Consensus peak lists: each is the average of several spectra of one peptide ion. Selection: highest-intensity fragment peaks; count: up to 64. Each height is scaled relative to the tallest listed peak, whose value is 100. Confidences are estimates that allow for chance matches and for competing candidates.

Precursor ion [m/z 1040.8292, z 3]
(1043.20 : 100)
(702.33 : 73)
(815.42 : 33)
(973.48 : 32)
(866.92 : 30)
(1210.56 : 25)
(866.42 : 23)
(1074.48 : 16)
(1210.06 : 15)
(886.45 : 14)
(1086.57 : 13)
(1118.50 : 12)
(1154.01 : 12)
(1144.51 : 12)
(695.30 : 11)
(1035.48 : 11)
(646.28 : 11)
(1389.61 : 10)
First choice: LVGENGHFC[+57.0215]FEVPAGEYQLSALPVDSER (0.60) or another sequence or form (0.40)
Identified fragments:
int(PAGEYQ): 646.28
b12^2+: 695.30
y6: 702.33
y7: 815.42
y16^2+: 866.42
y16^2+ 13C: 866.92
y8: 886.45
y9: 973.48
b19^2+: 1074.48
y10: 1086.57
b22^2+: 1210.06
b22^2+ 13C: 1210.56
b12: 1389.61

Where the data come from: The sample comes from Zea mays. MS2 fragmentation method: CID.